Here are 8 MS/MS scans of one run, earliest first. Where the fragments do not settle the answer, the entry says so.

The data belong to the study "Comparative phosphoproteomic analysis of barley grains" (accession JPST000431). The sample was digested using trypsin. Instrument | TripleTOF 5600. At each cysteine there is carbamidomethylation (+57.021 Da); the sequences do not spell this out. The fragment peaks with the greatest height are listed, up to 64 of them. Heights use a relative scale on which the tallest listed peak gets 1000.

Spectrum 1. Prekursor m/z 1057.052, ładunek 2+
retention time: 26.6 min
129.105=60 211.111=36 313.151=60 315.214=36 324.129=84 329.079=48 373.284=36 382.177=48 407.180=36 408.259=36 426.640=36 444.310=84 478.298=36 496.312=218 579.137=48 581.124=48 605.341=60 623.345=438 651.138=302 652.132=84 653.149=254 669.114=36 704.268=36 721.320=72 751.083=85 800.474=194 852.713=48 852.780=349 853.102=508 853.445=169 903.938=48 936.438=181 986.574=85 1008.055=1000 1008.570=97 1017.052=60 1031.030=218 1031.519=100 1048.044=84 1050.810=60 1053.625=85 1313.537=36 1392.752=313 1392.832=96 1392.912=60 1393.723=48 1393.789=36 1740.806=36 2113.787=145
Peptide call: KLPSQS[+79.9663]PPPDSVPASTALIK
Posterior probability: 70%
Other contenders: KLPS[+79.9663]QSPPPDSVPASTALIK (20%)
Peak annotations (best match):
129.105=60[?] 211.111=36[?] 313.151=60[?] 315.214=36[?] 324.129=84[?] 329.079=48[?] 373.284=36[y3] 382.177=48[?] 407.180=36[?] 408.259=36[b4-H2O] 426.640=36[?] 444.310=84[y4] 478.298=36[?] 496.312=218[?] 579.137=48[?] 581.124=48[?] 605.341=60[?] 623.345=438[b6-H3PO4] 651.138=302[?] 652.132=84[?] 653.149=254[?] 669.114=36[?] 704.268=36[?] 721.320=72[b6] 751.083=85[?] 800.474=194[y8] 852.713=48[?] 852.780=349[?] 853.102=508[?] 853.445=169[?] 903.938=48[?] 936.438=181[y18^2+] 986.574=85[y10] 1008.055=1000[precursor-H3PO4^2+] 1008.570=97[?] 1017.052=60[?] 1031.030=218[?] 1031.519=100[?] 1048.044=84[precursor-H2O^2+] 1050.810=60[?] 1053.625=85[?] 1313.537=36[?] 1392.752=313[y14] 1392.832=96[?] 1392.912=60[?] 1393.723=48[?] 1393.789=36[?] 1740.806=36[b17] 2113.787=145[?]

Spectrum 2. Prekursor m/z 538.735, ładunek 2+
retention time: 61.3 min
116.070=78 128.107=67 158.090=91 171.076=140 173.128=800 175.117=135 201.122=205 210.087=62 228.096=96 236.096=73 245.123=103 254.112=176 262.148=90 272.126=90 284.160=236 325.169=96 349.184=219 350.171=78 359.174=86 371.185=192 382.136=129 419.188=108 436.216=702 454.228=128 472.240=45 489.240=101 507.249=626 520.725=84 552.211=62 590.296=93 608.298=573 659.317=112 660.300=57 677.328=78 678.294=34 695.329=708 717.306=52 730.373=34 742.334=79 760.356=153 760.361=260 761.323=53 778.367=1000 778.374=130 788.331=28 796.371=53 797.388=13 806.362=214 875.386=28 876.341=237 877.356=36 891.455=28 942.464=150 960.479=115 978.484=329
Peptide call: SLT[+79.9663]STASSSR
Posterior probability: 99%
Other contenders: nothing close
Mods: phosphorylation on T3
Matched intensity: 65%
Backbone bonds with an ion: 8 of 9
Peak annotations:
116.070=78[?] 128.107=67[?] 158.090=91[y1-NH3] 171.076=140[?] 173.128=800[a2] 175.117=135[y1] 201.122=205[b2] 210.087=62[?] 228.096=96[?] 236.096=73[?] 245.123=103[y2-NH3] 254.112=176[?] 262.148=90[y2] 272.126=90[?] 284.160=236[b3-H3PO4] 325.169=96[?] 349.184=219[y3] 350.171=78[?] 359.174=86[?] 371.185=192[b4-H3PO4] 382.136=129[b3] 419.188=108[y4-NH3] 436.216=702[y4] 454.228=128[?] 472.240=45[b5-H3PO4] 489.240=101[y5-H2O] 507.249=626[y5] 520.725=84[?] 552.211=62[?] 590.296=93[?] 608.298=573[y6] 659.317=112[?] 660.300=57[?] 677.328=78[?] 678.294=34[y7-NH3] 695.329=708[y7] 717.306=52[?] 730.373=34[?] 742.334=79[?] 760.356=153[?] 760.361=260[?] 761.323=53[?] 778.367=1000[y8-H3PO4] 778.374=130[?] 788.331=28[?] 796.371=53[?] 797.388=13[?] 806.362=214[?] 875.386=28[?] 876.341=237[y8] 877.356=36[?] 891.455=28[y9-H3PO4] 942.464=150[?] 960.479=115[?] 978.484=329[?]

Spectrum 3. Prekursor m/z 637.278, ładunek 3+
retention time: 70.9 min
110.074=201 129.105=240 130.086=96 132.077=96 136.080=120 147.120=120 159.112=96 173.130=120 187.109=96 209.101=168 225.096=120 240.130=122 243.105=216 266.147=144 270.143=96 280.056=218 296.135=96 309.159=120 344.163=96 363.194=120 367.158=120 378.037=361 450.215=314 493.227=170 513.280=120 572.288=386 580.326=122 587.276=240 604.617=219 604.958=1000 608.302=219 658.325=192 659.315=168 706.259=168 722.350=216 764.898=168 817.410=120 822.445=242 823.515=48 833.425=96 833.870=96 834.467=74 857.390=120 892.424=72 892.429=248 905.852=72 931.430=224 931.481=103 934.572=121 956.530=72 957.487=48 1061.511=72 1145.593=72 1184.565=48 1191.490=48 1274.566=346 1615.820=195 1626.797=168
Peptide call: VSLS[+79.9663]VERS[+79.9663]PHAHSSEK
Posterior probability: 80%
Other contenders: nothing close
Peak annotations:
110.074=201[?] 129.105=240[?] 130.086=96[y1-NH3] 132.077=96[?] 136.080=120[?] 147.120=120[?] 159.112=96[a2] 173.130=120[?] 187.109=96[b2] 209.101=168[?] 225.096=120[?] 240.130=122[?] 243.105=216[?] 266.147=144[?] 270.143=96[?] 280.056=218[?] 296.135=96[?] 309.159=120[?] 344.163=96[?] 363.194=120[y3] 367.158=120[?] 378.037=361[?] 450.215=314[y4] 493.227=170[?] 513.280=120[?] 572.288=386[?] 580.326=122[?] 587.276=240[y5] 604.617=219[precursor-H3PO4^3+] 604.958=1000[?] 608.302=219[?] 658.325=192[y6] 659.315=168[?] 706.259=168[?] 722.350=216[?] 764.898=168[?] 817.410=120[?] 822.445=242[?] 823.515=48[?] 833.425=96[?] 833.870=96[?] 834.467=74[?] 857.390=120[?] 892.424=72[?] 892.429=248[y8] 905.852=72[?] 931.430=224[?] 931.481=103[?] 934.572=121[?] 956.530=72[?] 957.487=48[?] 1061.511=72[?] 1145.593=72[?] 1184.565=48[?] 1191.490=48[?] 1274.566=346[?] 1615.820=195[?] 1626.797=168[?]

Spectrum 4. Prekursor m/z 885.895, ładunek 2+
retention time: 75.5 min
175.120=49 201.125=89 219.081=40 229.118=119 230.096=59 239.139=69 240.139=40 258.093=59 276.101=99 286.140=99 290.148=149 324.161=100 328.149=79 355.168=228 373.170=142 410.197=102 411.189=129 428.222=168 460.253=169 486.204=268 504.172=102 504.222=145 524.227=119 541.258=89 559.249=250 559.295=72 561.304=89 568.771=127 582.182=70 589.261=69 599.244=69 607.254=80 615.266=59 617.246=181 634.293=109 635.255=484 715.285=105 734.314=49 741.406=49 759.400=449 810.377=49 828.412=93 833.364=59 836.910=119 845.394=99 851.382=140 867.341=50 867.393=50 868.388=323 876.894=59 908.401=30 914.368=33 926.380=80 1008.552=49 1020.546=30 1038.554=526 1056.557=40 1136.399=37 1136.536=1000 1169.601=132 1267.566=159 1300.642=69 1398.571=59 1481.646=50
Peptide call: DLGSMMPLS[+79.9663]PTTAVDR
Posterior probability: 99%
Other contenders: nothing close
Mods: phosphorylation on S9
Matched intensity: 66%
Backbone bonds with an ion: 11 of 15
Peak annotations:
175.120=49[y1] 201.125=89[a2] 219.081=40[int SM] 229.118=119[b2] 230.096=59[?] 239.139=69[?] 240.139=40[?] 258.093=59[int GSM-H2O] 276.101=99[int GSM] 286.140=99[b3] 290.148=149[y2] 324.161=100[?] 328.149=79[?] 355.168=228[b4-H2O] 373.170=142[b4] 410.197=102[?] 411.189=129[?] 428.222=168[?] 460.253=169[y4] 486.204=268[b5-H2O] 504.172=102[?] 504.222=145[b5] 524.227=119[?] 541.258=89[?] 559.249=250[?] 559.295=72[?] 561.304=89[y5] 568.771=127[y10^2+] 582.182=70[?] 589.261=69[?] 599.244=69[?] 607.254=80[?] 615.266=59[?] 617.246=181[b6-H2O] 634.293=109[y11^2+] 635.255=484[b6] 715.285=105[?] 734.314=49[y13-H2O^2+] 741.406=49[?] 759.400=449[y7] 810.377=49[?] 828.412=93[y8-H3PO4] 833.364=59[?] 836.910=119[precursor-H3PO4^2+] 845.394=99[b8] 851.382=140[?] 867.341=50[?] 867.393=50[?] 868.388=323[?] 876.894=59[precursor-H2O^2+] 908.401=30[y8-H2O] 914.368=33[?] 926.380=80[?] 1008.552=49[?] 1020.546=30[?] 1038.554=526[y10-H3PO4] 1056.557=40[?] 1136.399=37[?] 1136.536=1000[y10] 1169.601=132[y11-H3PO4] 1267.566=159[y11] 1300.642=69[y12-H3PO4] 1398.571=59[?] 1481.646=50[b14]

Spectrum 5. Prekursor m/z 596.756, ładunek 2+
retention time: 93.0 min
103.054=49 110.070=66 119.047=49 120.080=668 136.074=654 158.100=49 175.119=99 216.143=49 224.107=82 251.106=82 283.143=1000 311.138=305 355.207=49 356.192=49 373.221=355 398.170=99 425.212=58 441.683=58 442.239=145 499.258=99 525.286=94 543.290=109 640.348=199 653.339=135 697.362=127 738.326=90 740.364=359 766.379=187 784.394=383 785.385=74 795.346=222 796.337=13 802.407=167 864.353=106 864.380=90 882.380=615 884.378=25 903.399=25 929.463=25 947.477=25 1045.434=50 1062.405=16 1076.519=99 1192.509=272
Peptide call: FYSGPTS[+79.9663]PTR
Posterior probability: 98%
Other contenders: nothing close
Mods: phosphorylation on S7
Matched intensity: 75%
Backbone bonds with an ion: 6 of 9
Peak annotations:
103.054=49[?] 110.070=66[?] 119.047=49[?] 120.080=668[imm. F] 136.074=654[imm. Y] 158.100=49[?] 175.119=99[y1] 216.143=49[?] 224.107=82[?] 251.106=82[?] 283.143=1000[a2] 311.138=305[b2] 355.207=49[y3-H2O] 356.192=49[y3-NH3] 373.221=355[y3] 398.170=99[b3] 425.212=58[?] 441.683=58[y8^2+] 442.239=145[y4-H3PO4] 499.258=99[?] 525.286=94[?] 543.290=109[y5-H3PO4] 640.348=199[y6-H3PO4] 653.339=135[?] 697.362=127[y7-H3PO4] 738.326=90[y6] 740.364=359[?] 766.379=187[?] 784.394=383[y8-H3PO4] 785.385=74[?] 795.346=222[y7] 796.337=13[?] 802.407=167[?] 864.353=106[y8-H2O] 864.380=90[?] 882.380=615[y8] 884.378=25[?] 903.399=25[?] 929.463=25[?] 947.477=25[?] 1045.434=50[y9] 1062.405=16[?] 1076.519=99[?] 1192.509=272[precursor]

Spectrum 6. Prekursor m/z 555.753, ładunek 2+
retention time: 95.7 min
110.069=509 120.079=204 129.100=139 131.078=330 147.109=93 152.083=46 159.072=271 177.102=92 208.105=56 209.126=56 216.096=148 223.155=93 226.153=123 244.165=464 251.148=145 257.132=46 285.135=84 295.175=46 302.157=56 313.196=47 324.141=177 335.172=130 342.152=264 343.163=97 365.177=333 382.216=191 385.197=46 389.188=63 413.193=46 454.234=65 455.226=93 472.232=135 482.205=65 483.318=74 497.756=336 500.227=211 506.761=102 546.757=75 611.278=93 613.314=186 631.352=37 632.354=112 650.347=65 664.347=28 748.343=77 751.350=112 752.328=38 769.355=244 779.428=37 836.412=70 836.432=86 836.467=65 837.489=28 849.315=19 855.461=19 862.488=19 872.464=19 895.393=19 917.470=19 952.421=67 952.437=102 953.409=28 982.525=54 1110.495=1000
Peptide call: SAGFHLSS[+79.9663]PK
Posterior probability: 95%
Other contenders: nothing close
Mods: phosphorylation on S8
Matched intensity: 49%
Backbone bonds with an ion: 6 of 9
Peak annotations:
110.069=509[imm. H] 120.079=204[imm. F] 129.100=139[?] 131.078=330[?] 147.109=93[?] 152.083=46[?] 159.072=271[?] 177.102=92[?] 208.105=56[?] 209.126=56[?] 216.096=148[b3] 223.155=93[?] 226.153=123[y2-H2O] 244.165=464[y2] 251.148=145[?] 257.132=46[?] 285.135=84[?] 295.175=46[?] 302.157=56[?] 313.196=47[?] 324.141=177[?] 335.172=130[?] 342.152=264[int GFH] 343.163=97[?] 365.177=333[?] 382.216=191[?] 385.197=46[?] 389.188=63[?] 413.193=46[int AGFH] 454.234=65[?] 455.226=93[?] 472.232=135[a5] 482.205=65[?] 483.318=74[?] 497.756=336[?] 500.227=211[b5] 506.761=102[precursor-H3PO4^2+] 546.757=75[precursor-H2O^2+] 611.278=93[y5] 613.314=186[b6] 631.352=37[?] 632.354=112[?] 650.347=65[?] 664.347=28[?] 748.343=77[y6] 751.350=112[?] 752.328=38[?] 769.355=244[b8-H3PO4] 779.428=37[?] 836.412=70[?] 836.432=86[?] 836.467=65[?] 837.489=28[?] 849.315=19[b8-H2O] 855.461=19[?] 862.488=19[?] 872.464=19[?] 895.393=19[y7] 917.470=19[?] 952.421=67[y8] 952.437=102[?] 953.409=28[?] 982.525=54[?] 1110.495=1000[precursor]

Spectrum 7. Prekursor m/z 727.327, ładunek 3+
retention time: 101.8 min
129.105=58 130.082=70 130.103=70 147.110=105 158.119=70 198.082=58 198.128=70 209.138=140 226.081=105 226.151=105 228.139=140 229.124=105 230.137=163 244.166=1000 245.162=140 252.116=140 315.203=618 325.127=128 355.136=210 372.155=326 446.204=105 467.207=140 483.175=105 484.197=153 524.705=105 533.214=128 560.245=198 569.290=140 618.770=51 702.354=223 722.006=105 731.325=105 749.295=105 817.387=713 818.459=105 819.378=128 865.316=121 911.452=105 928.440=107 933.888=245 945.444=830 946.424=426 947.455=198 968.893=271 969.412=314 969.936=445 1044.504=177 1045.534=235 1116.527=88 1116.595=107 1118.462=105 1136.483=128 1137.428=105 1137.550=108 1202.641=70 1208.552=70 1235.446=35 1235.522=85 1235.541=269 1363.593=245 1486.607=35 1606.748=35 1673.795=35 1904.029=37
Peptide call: KS[+79.9663]SHETDLSAVQDQQMAPK
Posterior probability: 70%
Other contenders: KSS[+79.9663]HETDLSAVQDQQMAPK (20%); KSSHET[+79.9663]DLSAVQDQQMAPK (5%)
Peak annotations (best match):
129.105=58[?] 130.082=70[?] 130.103=70[?] 147.110=105[y1] 158.119=70[?] 198.082=58[?] 198.128=70[?] 209.138=140[?] 226.081=105[?] 226.151=105[?] 228.139=140[?] 229.124=105[?] 230.137=163[?] 244.166=1000[y2] 245.162=140[?] 252.116=140[?] 315.203=618[y3] 325.127=128[?] 355.136=210[a3] 372.155=326[?] 446.204=105[?] 467.207=140[?] 483.175=105[?] 484.197=153[?] 524.705=105[b9-NH3^2+] 533.214=128[b9^2+] 560.245=198[?] 569.290=140[b11-H3PO4^2+] 618.770=51[?] 702.354=223[y6] 722.006=105[?] 731.325=105[?] 749.295=105[?] 817.387=713[y7] 818.459=105[?] 819.378=128[?] 865.316=121[b7] 911.452=105[?] 928.440=107[?] 933.888=245[?] 945.444=830[y8] 946.424=426[?] 947.455=198[?] 968.893=271[b17^2+] 969.412=314[?] 969.936=445[?] 1044.504=177[y9] 1045.534=235[?] 1116.527=88[?] 1116.595=107[?] 1118.462=105[b10-H2O] 1136.483=128[b10] 1137.428=105[?] 1137.550=108[b11-H3PO4] 1202.641=70[?] 1208.552=70[?] 1235.446=35[?] 1235.522=85[b11] 1235.541=269[?] 1363.593=245[b12] 1486.607=35[?] 1606.748=35[?] 1673.795=35[?] 1904.029=37[?]

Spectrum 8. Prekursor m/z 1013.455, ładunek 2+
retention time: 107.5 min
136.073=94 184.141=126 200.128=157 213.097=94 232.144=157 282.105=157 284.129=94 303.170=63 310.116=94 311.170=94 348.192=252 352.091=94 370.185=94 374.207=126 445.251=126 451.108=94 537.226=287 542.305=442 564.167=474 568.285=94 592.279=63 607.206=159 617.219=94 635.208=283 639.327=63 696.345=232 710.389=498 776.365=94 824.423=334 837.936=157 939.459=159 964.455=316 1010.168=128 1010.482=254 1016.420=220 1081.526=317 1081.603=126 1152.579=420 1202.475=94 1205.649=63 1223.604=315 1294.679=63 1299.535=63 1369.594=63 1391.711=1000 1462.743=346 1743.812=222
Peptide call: SPS[+79.9663]PDAPAAAAADNPAPAAAGR
Posterior probability: 65%
Other contenders: S[+79.9663]PSPDAPAAAAADNPAPAAAGR (30%)
Peak annotations (best match):
136.073=94[?] 184.141=126[?] 200.128=157[?] 213.097=94[?] 232.144=157[y2] 282.105=157[?] 284.129=94[?] 303.170=63[?] 310.116=94[?] 311.170=94[int APAA] 348.192=252[?] 352.091=94[b3] 370.185=94[?] 374.207=126[y4] 445.251=126[y5] 451.108=94[?] 537.226=287[b6-H3PO4] 542.305=442[y6] 564.167=474[b5] 568.285=94[y13-NH3^2+] 592.279=63[?] 607.206=159[?] 617.219=94[?] 635.208=283[b6] 639.327=63[y15-NH3^2+] 696.345=232[y16^2+] 710.389=498[y8] 776.365=94[b9-H3PO4] 824.423=334[y9] 837.936=157[?] 939.459=159[y10] 964.455=316[precursor-H3PO4^2+] 1010.168=128[?] 1010.482=254[y11] 1016.420=220[b11] 1081.526=317[y12] 1081.603=126[?] 1152.579=420[y13] 1202.475=94[b13] 1205.649=63[?] 1223.604=315[y14] 1294.679=63[?] 1299.535=63[?] 1369.594=63[?] 1391.711=1000[y16] 1462.743=346[y17] 1743.812=222[y20-H3PO4]